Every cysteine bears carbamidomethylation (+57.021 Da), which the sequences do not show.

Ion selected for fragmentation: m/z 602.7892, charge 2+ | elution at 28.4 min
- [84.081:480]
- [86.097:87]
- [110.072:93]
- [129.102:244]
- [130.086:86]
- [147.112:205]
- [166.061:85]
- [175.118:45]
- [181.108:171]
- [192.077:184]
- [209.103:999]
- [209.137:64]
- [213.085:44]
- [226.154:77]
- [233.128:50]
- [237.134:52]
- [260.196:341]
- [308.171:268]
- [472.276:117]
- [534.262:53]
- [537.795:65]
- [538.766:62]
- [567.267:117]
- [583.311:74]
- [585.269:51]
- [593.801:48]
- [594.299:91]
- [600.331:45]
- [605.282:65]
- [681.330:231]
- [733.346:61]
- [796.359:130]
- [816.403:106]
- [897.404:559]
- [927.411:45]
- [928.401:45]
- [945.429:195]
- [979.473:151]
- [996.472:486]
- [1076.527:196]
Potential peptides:
  AHVTDFSNASR (prob. 0.99)
Mods: none; Chemical formula: C50H77N17O18; Precursor mass error: +0.5 ppm; Bond coverage: 7 of 10; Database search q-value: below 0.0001; Taxon: Bacillus atrophaeus
Identified fragments:
imm H 110.072
y1 175.118
a2 181.108
b2 209.103
int HV-CO 209.137
int HV 237.134
b3 308.171
y5 534.262
y10++ 567.267
y6 681.330
y7 796.359
y8 897.404
y9 996.472
Likely co-fragmented peptide: KPYTDQPDIK (2+), giving y1 147.112, b2 226.154, y2 260.196, y4 472.276, y5 600.331, b6 733.346, y7 816.403, b8 945.429, y8 979.473, y9 1076.527

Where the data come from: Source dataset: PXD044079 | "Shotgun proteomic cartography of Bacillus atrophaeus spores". The sample comes from Bacillus atrophaeus ATCC 9372. Conditions of this sample: strain: ATCC 9372; material: spores; extract: SDS-PAGE single band, trypsin digest. The proteins were cleaved with trypsin. Instrument | Q Exactive HF.